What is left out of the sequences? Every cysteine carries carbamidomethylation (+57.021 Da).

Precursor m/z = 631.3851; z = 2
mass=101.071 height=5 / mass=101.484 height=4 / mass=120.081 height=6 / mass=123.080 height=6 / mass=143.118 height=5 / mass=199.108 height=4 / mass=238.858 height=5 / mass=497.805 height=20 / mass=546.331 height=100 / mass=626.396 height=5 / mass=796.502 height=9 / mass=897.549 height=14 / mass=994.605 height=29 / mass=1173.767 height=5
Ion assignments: y5+ (626.396) | y7+ +GL (796.502) | y8+ +T (897.549) | y9+ +P (994.605) | y9++ (497.805) | y10++ +P (546.331) | a2+ (143.118) | internal PT (199.108) | Q immonium (101.071)
Match: VAPPTGLQLLPR
Assignment confidence: strong
Other contenders: none in contention
Modifications: none
Chemical formula: C58H100N16O15
Mass error: +0.2 ppm
Bond coverage: 5 of 11
Residues whose order the peaks leave open: V1-A2, G6-L7, Q8-R12

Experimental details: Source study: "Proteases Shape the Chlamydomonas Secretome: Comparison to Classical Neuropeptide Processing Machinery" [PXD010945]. Biological source: Chlamydomonas reinhardtii. Sample conditions: material: soluble secretome of mating gametes; extract: SDS-PAGE gel slice, tryptic digest. The digesting enzyme was trypsin. What were the spectra measured on? Orbitrap Fusion.